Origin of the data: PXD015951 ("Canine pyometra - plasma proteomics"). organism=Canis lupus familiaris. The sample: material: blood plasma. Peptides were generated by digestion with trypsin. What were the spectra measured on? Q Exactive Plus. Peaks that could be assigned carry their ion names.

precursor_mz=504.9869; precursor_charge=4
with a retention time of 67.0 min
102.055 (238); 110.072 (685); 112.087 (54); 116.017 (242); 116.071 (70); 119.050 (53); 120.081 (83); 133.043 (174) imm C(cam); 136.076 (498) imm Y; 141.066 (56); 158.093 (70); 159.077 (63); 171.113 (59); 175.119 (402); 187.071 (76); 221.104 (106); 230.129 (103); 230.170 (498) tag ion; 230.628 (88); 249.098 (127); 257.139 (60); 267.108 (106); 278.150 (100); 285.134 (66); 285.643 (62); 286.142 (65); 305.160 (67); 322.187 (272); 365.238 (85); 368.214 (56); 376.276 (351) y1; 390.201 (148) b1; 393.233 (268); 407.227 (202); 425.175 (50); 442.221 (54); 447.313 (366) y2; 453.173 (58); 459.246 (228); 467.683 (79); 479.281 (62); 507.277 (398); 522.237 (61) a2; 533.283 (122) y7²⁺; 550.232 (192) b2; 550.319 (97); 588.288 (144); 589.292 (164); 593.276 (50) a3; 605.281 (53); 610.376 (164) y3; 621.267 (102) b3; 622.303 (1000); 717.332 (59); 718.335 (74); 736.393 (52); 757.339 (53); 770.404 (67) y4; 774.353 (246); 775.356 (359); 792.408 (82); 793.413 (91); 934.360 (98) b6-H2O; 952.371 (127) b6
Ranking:
1. [TMT6plex]-C[Carbamidomethyl]C[Carbamidomethyl]ATDDPPTC[Carbamidomethyl]YAK[TMT6plex]	99%
PTMs: a TMT 6/10/11-plex tag on the N-terminus, carbamidomethylation on C1, carbamidomethylation on C2, carbamidomethylation on C10 and a TMT 6/10/11-plex tag on K13; Source protein: Albumin (ALB, P49822); Position in protein: 384-396; Observed mass: 2015.918 Da
Probably mixed in: [TMT6plex]-YNDLGEEHFR (3+, m/z 503.58): 175.12 -> y1 | 322.19 -> y2 | 459.25 -> y3 | 507.28 -> b2 | 588.29 -> y4 | 622.30 -> b3 | 717.33 -> y5 | 774.35 -> y6 | 792.41 -> b5